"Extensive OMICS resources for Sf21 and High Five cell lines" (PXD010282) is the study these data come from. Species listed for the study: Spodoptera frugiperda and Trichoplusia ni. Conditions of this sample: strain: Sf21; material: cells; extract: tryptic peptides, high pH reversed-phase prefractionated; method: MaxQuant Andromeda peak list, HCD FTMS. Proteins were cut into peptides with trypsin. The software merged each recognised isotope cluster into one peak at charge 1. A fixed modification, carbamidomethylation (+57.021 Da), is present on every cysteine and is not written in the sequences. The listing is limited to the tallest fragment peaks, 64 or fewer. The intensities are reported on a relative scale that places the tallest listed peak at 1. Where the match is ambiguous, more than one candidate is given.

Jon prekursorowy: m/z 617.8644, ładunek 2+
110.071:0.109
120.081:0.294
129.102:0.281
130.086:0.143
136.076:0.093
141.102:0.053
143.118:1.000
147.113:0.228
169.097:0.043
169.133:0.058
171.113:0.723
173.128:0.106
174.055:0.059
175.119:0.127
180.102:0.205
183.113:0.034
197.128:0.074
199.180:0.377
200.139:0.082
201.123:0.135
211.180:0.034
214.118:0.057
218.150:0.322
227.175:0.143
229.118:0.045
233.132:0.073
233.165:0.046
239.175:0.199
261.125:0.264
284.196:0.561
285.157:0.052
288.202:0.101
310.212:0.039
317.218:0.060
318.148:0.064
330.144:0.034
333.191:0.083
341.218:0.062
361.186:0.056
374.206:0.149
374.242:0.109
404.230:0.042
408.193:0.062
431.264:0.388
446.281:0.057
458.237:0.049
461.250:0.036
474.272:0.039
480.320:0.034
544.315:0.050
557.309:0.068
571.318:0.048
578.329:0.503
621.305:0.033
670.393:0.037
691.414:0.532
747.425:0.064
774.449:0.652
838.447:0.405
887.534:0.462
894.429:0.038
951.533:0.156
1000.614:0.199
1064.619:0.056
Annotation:
- 147.113: y1 +K
- 218.150: y2 +A
- 317.218: y3 +V
- 374.242: y4 +G
- 431.264: y5 +G
- 578.329: y6 +F
- 691.414: y7 +L
- 838.447: y8 +M(ox)
- 951.533: y9 +L
- 1064.619: y10 +L
- 171.113: b2 +GI
- 284.196: b3 +L
- 544.315: b5 +LM(ox)
- 129.102: y1-H2O
- 130.086: y1-NH3
- 200.139: y2-H2O
- 201.123: y2-NH3
- 774.449: y8-CH4SO
- 887.534: y9-CH4SO
- 1000.614: y10-CH4SO
- 480.320: b5-CH4SO
- 143.118: a2
- 199.180: internal-IL-CO
- 214.118: internal-GGV
- 227.175: internal-IL
- 233.132: internal-LM(ox)-CO
- 261.125: internal-LM(ox)
- 285.157: internal-GGVA
- 361.186: internal-FGGV
- 408.193: internal-M(ox)LF
- 120.081: imm F
Peptide call: GILLM(ox)LFGGVAK (99%)
PTMs: oxidation on M5
Theoretical neutral mass: 1233.7155 Da
Precursor mass error: -1.0 ppm
Matched intensity: 78%
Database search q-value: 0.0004
From protein: DNA replication licensing factor MCM6 (LOC118270792, A0A2H1VSP1)
Residues: 366-377
Taxon: Spodoptera frugiperda
Observed mass: 1233.714 Da
Order not shown by the fragments: G1-I2